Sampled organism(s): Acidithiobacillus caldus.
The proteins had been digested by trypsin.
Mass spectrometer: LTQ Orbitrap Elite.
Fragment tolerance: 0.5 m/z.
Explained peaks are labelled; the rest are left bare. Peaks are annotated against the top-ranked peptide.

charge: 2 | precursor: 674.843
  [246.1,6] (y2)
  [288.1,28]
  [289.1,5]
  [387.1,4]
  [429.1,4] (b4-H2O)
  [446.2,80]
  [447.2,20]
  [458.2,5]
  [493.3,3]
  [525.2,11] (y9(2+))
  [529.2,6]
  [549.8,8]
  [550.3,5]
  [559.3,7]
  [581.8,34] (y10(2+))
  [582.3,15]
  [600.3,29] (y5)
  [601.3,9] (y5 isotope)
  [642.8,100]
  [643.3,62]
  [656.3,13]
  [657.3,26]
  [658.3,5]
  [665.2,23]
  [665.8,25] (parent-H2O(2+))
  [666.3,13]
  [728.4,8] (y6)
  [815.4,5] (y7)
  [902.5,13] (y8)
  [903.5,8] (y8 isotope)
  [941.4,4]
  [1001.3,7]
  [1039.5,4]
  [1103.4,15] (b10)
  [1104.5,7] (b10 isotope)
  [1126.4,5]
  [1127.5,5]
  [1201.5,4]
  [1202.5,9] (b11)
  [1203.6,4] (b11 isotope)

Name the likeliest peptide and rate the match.
- GELM[Oxidation]SSKPQEVK, probability 99%